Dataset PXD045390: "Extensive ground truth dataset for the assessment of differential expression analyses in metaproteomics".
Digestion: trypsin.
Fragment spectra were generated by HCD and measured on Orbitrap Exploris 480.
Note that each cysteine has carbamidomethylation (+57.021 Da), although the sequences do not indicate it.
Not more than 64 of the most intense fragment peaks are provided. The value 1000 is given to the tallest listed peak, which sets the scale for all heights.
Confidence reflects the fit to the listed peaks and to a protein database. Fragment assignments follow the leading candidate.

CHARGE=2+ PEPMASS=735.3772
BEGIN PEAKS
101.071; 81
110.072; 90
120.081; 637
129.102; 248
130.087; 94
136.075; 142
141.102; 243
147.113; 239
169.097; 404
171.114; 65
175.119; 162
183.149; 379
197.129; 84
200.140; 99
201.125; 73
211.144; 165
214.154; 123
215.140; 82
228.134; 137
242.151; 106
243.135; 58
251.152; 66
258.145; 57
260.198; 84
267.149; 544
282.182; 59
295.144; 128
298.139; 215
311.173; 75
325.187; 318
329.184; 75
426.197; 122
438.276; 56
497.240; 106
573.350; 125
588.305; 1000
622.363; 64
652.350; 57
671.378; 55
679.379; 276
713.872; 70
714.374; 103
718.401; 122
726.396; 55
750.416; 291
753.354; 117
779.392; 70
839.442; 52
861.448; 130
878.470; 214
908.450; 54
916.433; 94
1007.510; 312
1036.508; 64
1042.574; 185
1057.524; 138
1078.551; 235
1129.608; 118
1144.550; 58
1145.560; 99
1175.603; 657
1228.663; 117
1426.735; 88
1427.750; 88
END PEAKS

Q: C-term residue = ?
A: It is lysine (K).

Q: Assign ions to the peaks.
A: y1 = 147.11; y2 = 260.20; y7 = 679.38; y8 = 750.42; y9 = 878.47; y10 = 1007.51; y11 = 1078.55; y12 = 1175.60; y12++ = 588.31; b2 = 295.14; y1-H2O = 129.10; y1-NH3 = 130.09; y9-NH3 = 861.45; a2 = 267.15; int. PA-CO = 141.10; int. PA = 169.10; int. PAE = 298.14; int. PAEQ = 426.20; Q immonium = 101.07; F immonium = 120.08; Y immonium = 136.08

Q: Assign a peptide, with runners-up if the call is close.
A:
  FFPAEQAGGAAYLK [secure]

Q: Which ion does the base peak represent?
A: mz=588.305; ion=y12++; description=the last 12 residues (PAEQAGGAAYLK), charge 2+